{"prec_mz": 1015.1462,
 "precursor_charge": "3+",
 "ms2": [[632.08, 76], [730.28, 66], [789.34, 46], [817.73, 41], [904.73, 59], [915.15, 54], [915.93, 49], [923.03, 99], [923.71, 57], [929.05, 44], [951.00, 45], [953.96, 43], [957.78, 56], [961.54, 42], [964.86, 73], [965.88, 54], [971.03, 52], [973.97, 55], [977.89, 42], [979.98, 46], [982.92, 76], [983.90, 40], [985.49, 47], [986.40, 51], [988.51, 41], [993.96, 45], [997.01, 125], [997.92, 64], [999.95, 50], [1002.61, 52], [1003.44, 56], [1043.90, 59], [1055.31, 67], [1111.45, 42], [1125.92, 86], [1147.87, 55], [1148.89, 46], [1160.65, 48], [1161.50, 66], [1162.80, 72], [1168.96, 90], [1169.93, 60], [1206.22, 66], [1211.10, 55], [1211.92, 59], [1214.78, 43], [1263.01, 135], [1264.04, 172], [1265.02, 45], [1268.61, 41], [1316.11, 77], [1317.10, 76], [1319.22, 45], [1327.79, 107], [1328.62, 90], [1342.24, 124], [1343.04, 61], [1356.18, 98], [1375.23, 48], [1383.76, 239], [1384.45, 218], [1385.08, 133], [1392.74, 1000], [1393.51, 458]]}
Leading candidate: GPLEN[Deamidated]LSDHLADPVANNAWAYATNFTPGS
Chance of being right: 30%
Runners-up: GPLENLSDHLADPVAN[Deamidated]NAWAYATNFTPGS 10%; GPLENLSDHLADPVANN[Deamidated]AWAYATNFTPGS 10%; GPLENLSDHLADPVANNAWAYATN[Deamidated]FTPGS 10%
Precursor neutral mass: 3042.417 Da
Explained peaks for the first candidate:
1125.92: b21++
1342.24: b25++
1383.76: b26-H2O++
1392.74: b26++

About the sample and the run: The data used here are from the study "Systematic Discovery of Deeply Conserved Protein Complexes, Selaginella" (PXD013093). Species sampled: Selaginella moellendorffii. The sample: run type: fraction series; material: green tissue; extract: native protein extract, size exclusion chromatography; fraction: SEC fraction 26. Digestion of the proteins employed trypsin. The spectra were recorded on Orbitrap Fusion Lumos. Fragments were measured at unit resolution, so match them within 0.5 m/z.